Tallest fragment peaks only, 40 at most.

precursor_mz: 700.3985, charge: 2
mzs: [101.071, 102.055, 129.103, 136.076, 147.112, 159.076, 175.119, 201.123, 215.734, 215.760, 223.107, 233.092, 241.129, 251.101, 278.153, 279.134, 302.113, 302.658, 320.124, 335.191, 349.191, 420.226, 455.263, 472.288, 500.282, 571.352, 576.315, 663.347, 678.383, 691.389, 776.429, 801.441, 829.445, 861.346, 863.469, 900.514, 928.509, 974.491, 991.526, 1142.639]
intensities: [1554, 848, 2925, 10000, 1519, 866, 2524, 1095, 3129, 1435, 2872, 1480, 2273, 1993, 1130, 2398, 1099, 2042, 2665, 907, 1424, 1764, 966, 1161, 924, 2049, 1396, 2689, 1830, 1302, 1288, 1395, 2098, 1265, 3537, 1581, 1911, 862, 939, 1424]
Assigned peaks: 102.055: imm E, 175.119: y1, 241.129: b2-NH3, 455.263: y4-NH3, 472.288: y4, 500.282: b4, 571.352: y5, 691.389: parent-H2O++, 801.441: y7, 829.445: b7, 900.514: y8, 928.509: b8, 1142.639: y10
Peptide matches: {"TRIEVTEVPISR": "near certain"}
Formula: C60H106N18O20
Calculated mass: 1398.7831 Da
Precursor error: -0.5 ppm
Bond coverage: 6 of 11
Residues the ladder does not order: T1-R2, I3-E4, T6-E7, P9-S11
Probably mixed in: YSSAQSLSGVAAMK, charge 2, m/z 700.35; its peaks: 147.112: y1, 251.101: b2, 278.153: y2, 349.191: y3, 420.226: y4, 576.315: y6, 663.347: y7, 776.429: y8, 863.469: y9, 991.526: y10

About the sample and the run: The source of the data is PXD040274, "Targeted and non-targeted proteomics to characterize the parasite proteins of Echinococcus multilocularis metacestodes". The biological material was derived from Echinococcus multilocularis. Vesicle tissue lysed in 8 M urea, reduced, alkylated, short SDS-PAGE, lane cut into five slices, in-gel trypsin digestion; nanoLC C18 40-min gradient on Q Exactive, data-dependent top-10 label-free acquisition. For digestion, trypsin was used. Ion dissociation was performed by HCD.